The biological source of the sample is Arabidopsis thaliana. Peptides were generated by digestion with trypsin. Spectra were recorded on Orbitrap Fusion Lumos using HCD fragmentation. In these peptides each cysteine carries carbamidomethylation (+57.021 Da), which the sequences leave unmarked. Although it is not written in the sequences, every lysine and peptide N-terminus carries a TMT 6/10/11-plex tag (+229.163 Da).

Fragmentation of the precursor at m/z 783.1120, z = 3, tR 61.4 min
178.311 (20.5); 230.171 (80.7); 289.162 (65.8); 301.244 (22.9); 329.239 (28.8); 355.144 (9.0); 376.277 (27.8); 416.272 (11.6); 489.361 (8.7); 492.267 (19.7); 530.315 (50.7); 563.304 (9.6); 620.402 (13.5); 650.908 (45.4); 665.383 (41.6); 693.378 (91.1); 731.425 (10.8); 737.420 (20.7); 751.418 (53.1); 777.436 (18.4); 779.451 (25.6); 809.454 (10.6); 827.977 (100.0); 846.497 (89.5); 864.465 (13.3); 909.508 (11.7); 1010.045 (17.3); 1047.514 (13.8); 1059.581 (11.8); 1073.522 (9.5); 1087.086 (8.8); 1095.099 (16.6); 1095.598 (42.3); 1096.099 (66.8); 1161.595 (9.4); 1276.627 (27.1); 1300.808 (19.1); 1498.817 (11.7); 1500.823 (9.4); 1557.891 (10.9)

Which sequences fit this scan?
VSNYPPCPKPEMIK, 0.99

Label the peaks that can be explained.
- 230.171: whole tag
- 301.244: a1
- 329.239: b1
- 355.144: internal-PPC
- 376.277: y1
- 416.272: b2
- 489.361: y2
- 530.315: b3
- 620.402: y3
- 650.908: y7²⁺
- 665.383: a4
- 693.378: b4
- 751.418: b9²⁺
- 777.436: parent-NH3³⁺
- 779.451: y9²⁺
- 809.454: internal-PPCPK
- 827.977: y10²⁺
- 846.497: y5
- 864.465: b11²⁺
- 909.508: y11²⁺
- 1010.045: y13²⁺
- 1047.514: b7
- 1300.808: y7
- 1557.891: y9

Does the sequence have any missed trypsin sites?
No missed cleavages.